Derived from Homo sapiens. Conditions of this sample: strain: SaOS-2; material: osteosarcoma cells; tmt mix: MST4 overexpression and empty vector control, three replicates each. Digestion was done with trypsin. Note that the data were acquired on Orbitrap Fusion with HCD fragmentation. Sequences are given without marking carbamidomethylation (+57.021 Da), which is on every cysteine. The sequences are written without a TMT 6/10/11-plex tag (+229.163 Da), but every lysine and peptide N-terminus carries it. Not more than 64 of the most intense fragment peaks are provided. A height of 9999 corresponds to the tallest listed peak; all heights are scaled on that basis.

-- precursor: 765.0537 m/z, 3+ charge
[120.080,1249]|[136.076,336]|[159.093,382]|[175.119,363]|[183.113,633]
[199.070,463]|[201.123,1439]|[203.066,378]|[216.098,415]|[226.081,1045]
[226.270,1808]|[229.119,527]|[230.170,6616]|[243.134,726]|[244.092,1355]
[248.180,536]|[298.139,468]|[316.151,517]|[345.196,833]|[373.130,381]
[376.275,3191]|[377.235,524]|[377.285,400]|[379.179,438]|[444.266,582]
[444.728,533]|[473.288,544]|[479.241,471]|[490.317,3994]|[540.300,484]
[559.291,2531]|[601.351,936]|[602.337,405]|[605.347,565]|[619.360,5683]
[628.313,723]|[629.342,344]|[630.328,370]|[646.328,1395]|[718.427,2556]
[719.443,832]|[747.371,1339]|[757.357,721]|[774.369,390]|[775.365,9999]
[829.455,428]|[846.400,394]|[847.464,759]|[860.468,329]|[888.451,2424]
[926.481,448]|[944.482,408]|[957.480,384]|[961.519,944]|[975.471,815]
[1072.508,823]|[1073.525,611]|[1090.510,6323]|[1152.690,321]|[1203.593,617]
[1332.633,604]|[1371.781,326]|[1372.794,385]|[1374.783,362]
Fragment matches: y1 = 376.275 | y2 = 490.317 | y3 = 619.360 | y4 = 718.427 | y5 = 847.464 | y6 = 961.519 | b1 = 345.196 | b2 = 444.266 | b3 = 559.291 | b4 = 646.328 | b5 = 775.365 | b6 = 888.451 | b8 = 1090.510 | b9 = 1203.593 | b10 = 1332.633 | y2-NH3 = 473.288 | y3-H2O = 601.351 | y3-NH3 = 602.337 | y5-H2O = 829.455 | y6-NH3 = 944.482 | y7-NH3 = 1073.525 | b4-H2O = 628.313 | b5-H2O = 757.357 | b7-H2O = 957.480 | b8-H2O = 1072.508 | a5 = 747.371 | int(IS-H2O) = 183.113 | int(IS) = 201.123 | int(DS) = 203.066 | int(EN-CO) = 216.098 | int(EN-H2O) = 226.081 | int(DL) = 229.119 | int(EI) = 243.134 | int(EN) = 244.092 | int(ISD-H2O) = 298.139 | int(ISD) = 316.151 | cleaved tag = 230.170
Suggested sequence: DVDSEISDLENEVENK (prob. 99%)
Modifications: only the fixed ones | Theoretical neutral mass: 2292.1375 Da | Precursor mass error: +0.8 ppm | Matched intensity: 82% | Bonds covered: 14 of 15 | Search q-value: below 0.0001 | Residues the ladder does not order: S7-D8